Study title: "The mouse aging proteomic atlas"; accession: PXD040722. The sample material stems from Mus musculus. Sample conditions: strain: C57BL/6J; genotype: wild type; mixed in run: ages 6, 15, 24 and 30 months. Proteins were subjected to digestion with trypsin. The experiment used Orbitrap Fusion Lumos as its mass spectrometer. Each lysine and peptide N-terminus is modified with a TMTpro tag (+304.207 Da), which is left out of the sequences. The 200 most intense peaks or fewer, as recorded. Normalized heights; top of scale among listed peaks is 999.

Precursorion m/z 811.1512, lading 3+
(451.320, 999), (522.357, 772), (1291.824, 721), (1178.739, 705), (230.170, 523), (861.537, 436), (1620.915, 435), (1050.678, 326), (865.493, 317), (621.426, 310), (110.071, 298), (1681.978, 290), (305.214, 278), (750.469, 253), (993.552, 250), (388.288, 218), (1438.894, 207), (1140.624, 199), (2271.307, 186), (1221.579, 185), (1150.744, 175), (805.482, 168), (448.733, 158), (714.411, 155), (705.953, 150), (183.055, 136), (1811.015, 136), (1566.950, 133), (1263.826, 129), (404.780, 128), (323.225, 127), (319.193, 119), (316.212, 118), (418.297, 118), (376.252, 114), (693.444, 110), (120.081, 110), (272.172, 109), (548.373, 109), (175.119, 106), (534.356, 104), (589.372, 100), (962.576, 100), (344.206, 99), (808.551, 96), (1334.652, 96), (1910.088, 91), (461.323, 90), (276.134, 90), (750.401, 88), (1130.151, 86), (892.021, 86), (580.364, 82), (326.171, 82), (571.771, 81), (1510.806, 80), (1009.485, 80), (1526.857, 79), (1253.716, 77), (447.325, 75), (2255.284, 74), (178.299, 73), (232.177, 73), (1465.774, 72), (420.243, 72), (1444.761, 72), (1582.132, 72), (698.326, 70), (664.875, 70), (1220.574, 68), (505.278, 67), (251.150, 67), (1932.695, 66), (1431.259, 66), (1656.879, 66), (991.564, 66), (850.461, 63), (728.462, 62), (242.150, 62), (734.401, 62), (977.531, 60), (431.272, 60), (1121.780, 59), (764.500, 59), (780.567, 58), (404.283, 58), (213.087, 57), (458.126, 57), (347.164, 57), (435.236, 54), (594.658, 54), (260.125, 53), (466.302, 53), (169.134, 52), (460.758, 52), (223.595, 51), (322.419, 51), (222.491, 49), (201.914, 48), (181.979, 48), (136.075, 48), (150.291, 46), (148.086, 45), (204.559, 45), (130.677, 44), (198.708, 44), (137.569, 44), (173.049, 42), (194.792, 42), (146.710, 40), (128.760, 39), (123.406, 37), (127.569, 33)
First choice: AKLEQLFQDEVAK (99%)
Mods: only the fixed ones; Precursor mass error: +0.6 ppm; Intensity explained: 48%; From protein: Plectin (Plec, Q9QXS1); Location: 2659-2671; Species: Mus musculus; Observed mass: 2430.432 Da; Order not fixed by the main ion series: none
Marked peaks: y1 at 451.320; y2 at 522.357; b6 at 1291.824; b5 at 1178.739; b4 at 1050.678; y5 at 865.493; y3 at 621.426; b9 at 1681.978; whole tag at 305.214; y4 at 750.469; y6 at 993.552; b7 at 1438.894; y7 at 1140.624; a5 at 1150.744; p-17^3 at 805.482; b10 at 1811.015; b8 at 1566.950; a6 at 1263.826; b2^2 at 404.780; b1 at 376.252; immonium F at 120.081; b2 at 808.551; b11 at 1910.088; b3^2 at 461.323; int FQ at 276.134; y10 at 1510.806; y8 at 1253.716; int QL at 242.150